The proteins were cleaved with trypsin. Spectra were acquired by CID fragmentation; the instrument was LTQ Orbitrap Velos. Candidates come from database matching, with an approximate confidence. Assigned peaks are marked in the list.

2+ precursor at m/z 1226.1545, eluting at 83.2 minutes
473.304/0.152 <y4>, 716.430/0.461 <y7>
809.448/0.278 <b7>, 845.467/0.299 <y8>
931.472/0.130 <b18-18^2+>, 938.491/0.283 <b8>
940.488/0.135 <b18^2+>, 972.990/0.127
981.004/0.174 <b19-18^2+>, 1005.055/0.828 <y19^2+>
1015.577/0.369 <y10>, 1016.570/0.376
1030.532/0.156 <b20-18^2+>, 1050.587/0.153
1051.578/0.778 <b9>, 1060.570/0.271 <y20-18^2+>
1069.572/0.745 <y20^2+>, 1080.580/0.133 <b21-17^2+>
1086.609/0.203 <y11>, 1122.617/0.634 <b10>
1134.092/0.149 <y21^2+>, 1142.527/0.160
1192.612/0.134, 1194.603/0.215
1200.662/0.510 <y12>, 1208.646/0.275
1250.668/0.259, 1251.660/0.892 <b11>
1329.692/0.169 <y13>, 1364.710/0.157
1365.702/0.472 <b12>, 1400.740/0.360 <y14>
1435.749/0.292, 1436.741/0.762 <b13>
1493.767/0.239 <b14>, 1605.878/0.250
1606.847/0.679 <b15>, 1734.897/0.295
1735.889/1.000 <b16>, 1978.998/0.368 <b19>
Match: ALEEPLRQ(+0.98)IAQ(+0.98)NAGLEGSVVVQK (confidence 0.98)
Modifications: deamidation on Q8 and deamidation on Q11
Chemical formula: C106H179N29O37
Calculated mass: 2450.3017 Da
Error: -2.9 ppm
Share of listed intensity explained: 81%
Bonds covered: 15 of 22
Precursor neutral mass: 2450.294 Da
Residues whose order the peaks leave open: A1-L2, P5-R7, G17-S18, V20-K23